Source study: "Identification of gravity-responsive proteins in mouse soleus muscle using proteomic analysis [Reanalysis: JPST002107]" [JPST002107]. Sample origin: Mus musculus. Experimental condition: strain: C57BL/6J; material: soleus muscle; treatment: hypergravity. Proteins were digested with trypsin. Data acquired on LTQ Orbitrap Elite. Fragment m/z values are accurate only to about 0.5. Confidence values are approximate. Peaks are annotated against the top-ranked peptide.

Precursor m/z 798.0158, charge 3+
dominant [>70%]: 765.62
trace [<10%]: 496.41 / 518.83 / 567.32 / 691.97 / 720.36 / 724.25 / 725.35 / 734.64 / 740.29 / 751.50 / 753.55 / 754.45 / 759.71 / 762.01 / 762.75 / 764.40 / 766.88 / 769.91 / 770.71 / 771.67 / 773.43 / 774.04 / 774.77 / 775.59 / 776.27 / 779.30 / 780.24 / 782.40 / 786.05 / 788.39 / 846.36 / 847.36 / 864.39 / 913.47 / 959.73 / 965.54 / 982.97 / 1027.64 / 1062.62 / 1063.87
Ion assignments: 765.62: parent-H3PO4+++; 846.36: b8
Hits:
  ASRGDDEDIS[Phospho]TEFGHKAPSHR | 0.60
  ASRGDDEDIST[Phospho]EFGHKAPSHR | 0.25
Protein match: Histidine-rich calcium-binding protein (Hrc, Q9WVE4)
Residues: 465-485
Protein's organism: Mus musculus
Measured neutral mass: 2391.026 Da